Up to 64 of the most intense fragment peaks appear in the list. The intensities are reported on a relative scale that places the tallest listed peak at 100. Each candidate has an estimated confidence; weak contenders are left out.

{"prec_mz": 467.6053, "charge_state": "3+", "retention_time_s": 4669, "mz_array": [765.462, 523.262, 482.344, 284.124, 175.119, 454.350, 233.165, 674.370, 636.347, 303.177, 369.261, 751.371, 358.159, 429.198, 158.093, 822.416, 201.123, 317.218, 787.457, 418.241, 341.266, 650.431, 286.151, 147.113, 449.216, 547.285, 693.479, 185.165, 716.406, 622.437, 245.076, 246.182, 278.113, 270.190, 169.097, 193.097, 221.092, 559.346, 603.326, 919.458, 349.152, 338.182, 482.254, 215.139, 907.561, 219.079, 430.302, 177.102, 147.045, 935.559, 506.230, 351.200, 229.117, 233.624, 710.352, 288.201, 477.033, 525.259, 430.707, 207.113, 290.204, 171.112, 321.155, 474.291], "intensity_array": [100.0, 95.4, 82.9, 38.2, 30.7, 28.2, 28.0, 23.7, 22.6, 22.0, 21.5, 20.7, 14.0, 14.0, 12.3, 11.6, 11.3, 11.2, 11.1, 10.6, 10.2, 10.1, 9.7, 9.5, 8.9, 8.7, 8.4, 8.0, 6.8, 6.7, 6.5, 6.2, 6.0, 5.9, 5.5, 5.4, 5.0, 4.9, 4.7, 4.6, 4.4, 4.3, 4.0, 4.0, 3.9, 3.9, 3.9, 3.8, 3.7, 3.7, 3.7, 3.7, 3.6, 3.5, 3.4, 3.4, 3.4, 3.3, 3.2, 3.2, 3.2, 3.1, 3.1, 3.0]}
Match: RLVIPADLGYGAR 99%
Modified residues: none
Chemical formula: C63H105N19O17
Theoretical neutral mass: 1399.7936 Da
Error: +0.3 ppm
Intensity explained: 75%
Backbone bonds with an ion: 10 of 12
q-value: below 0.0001
Taxon: Cupriavidus metallidurans
Neutral mass: 1399.794 Da
Interpreted peaks: {"b7": 765.462, "y5": 523.262, "b4": 482.344, "int PAD": 284.124, "y1": 175.119, "a4": 454.350, "b4-17^2": 233.165, "y6": 636.347, "y3": 303.177, "b3": 369.261, "y7": 751.371, "y1-17": 158.093, "y8": 822.416, "int DL-28": 201.123, "a3": 341.266, "b6": 650.431, "y3-17": 286.151, "y4-17": 449.216, "a6": 622.437, "int GYG": 278.113, "b2": 270.190, "int PA": 169.097, "int GY-28": 193.097, "int GY": 221.092, "y9": 919.458, "int GYGA": 349.152, "b9": 935.559, "y5-17": 506.230, "int DL": 229.117, "y4^2": 233.624, "b5^2": 290.204, "int LG": 171.112}

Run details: Sample from Cupriavidus metallidurans CH34. Conditions of this sample: medium: Tris-buffered mineral salt medium with sodium gluconate. The proteins had been digested by trypsin. Acquisition details: instrument Orbitrap Exploris 480, fragmentation HCD.